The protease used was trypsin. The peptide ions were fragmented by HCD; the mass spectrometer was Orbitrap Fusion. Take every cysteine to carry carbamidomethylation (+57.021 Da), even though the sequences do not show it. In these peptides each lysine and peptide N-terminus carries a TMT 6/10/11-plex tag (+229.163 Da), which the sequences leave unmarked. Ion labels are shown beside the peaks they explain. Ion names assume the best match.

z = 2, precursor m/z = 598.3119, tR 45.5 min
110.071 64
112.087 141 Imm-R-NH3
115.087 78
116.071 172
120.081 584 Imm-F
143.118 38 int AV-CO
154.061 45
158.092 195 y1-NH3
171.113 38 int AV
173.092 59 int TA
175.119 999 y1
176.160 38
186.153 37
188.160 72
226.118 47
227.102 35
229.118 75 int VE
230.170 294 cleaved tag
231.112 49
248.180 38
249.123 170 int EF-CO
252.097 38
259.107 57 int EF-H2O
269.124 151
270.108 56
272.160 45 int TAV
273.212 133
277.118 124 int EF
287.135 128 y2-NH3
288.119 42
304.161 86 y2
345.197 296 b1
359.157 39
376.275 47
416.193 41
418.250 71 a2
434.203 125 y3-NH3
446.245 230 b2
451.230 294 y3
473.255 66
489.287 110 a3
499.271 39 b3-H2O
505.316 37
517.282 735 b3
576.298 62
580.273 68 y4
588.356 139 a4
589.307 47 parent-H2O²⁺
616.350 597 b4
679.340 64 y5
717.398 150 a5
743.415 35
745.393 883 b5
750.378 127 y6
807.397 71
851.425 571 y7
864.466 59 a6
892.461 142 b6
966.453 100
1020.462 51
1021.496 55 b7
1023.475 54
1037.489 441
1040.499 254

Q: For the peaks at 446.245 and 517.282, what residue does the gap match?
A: Spacing 71.037 -> alanine (A), residue mass 71.037.

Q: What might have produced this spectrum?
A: DTAVEFER (prob. 99%)